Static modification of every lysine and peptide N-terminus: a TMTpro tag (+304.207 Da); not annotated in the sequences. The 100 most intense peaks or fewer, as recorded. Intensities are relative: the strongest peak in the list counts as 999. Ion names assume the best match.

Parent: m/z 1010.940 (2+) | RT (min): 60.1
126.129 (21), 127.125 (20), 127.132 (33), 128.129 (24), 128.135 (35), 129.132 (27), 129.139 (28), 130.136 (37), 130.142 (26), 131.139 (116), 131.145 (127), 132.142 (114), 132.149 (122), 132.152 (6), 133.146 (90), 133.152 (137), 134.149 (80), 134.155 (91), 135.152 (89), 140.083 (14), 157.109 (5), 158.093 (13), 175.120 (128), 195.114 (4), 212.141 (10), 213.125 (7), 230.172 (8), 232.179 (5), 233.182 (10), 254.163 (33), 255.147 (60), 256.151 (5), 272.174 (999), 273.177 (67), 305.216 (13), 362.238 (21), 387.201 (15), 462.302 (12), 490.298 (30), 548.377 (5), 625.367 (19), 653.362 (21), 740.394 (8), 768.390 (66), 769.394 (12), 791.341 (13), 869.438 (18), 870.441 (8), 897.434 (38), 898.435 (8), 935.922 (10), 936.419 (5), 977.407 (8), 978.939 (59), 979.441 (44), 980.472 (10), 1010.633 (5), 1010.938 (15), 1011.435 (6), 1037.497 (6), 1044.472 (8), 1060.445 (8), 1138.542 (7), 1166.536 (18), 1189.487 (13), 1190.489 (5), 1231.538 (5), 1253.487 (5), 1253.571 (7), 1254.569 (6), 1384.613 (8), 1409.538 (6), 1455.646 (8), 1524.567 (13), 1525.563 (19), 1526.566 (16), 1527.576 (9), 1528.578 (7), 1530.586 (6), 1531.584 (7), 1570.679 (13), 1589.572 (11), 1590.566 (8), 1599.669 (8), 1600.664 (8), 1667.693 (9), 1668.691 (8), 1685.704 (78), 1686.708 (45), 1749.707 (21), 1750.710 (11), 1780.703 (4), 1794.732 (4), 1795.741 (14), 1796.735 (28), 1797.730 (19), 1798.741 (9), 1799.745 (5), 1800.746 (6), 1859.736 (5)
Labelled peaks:
175.12,y1 +R
272.17,y2 +P
387.20,y3 +D
791.34,y7
977.41,y9 +GE
1253.49,y11 +EM[+15.9949]
1531.58,y13 +YD
362.24,b1 +G
490.30,b2 +Q
653.36,b3 +Y
768.39,b4 +D
897.43,b5 +E
1044.47,b6 +M[+15.9949]
1749.71,b13
157.11,y1-H2O
158.09,y1-NH3
254.16,y2-H2O
255.15,y2-NH3
1060.45,y10-CH4SO
1189.49,y11-CH4SO
980.47,b6-CH4SO
1037.50,b7-CH4SO
1166.54,b8-CH4SO
1253.57,b9-CH4SO
1384.61,b10-CH4SO
1455.65,b11-CH4SO
1570.68,b12-CH4SO
1685.70,b13-CH4SO
462.30,a2
625.37,a3
740.39,a4
869.44,a5
978.94,prec-CH4SO^2+
1010.94,prec^2+
305.22,whole tag
126.13,reporter ion
127.13,reporter ion
127.13,reporter ion
128.13,reporter ion
128.14,reporter ion
129.13,reporter ion
129.14,reporter ion
130.14,reporter ion
130.14,reporter ion
131.14,reporter ion
131.15,reporter ion
132.14,reporter ion
132.15,reporter ion
132.15,reporter ion
133.15,reporter ion
133.15,reporter ion
134.15,reporter ion
134.16,reporter ion
135.15,reporter ion
256.15,y2-NH3 isotope
273.18,y2 isotope
769.39,b4 isotope
870.44,a5 isotope
898.44,b5 isotope
979.44,prec-CH4SO^2+ isotope
1011.44,prec^2+ isotope
1190.49,y11-CH4SO isotope
1254.57,b9-CH4SO isotope
1686.71,b13-CH4SO isotope
1750.71,b13 isotope
Peptide matches:
1. GQYDEM[+15.9949]GESMADDPR - very high, 98%
Modified residues: oxidation on M6
Formula: C75[13C]7H126N20[15N]2O33S2
Share of listed intensity explained: 91%
Backbone bonds with an ion: 10 of 14
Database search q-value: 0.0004
Protein: Protein piccolo (Pclo, Q9QYX7)
Measured neutral mass: 2019.865 Da
Order not shown by the fragments: G7-E8, S9-D12

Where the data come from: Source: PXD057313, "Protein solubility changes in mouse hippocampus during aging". Sampled organism(s): Mus musculus. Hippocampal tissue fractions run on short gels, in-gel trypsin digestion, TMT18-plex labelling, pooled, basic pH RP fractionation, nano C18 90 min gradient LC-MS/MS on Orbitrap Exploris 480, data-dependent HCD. Sample details: run type: fraction series; material: hippocampus; fraction: 7. Proteins were proteolysed with trypsin. Tandem mass spectra were obtained on Orbitrap Exploris 480 by means of HCD fragmentation.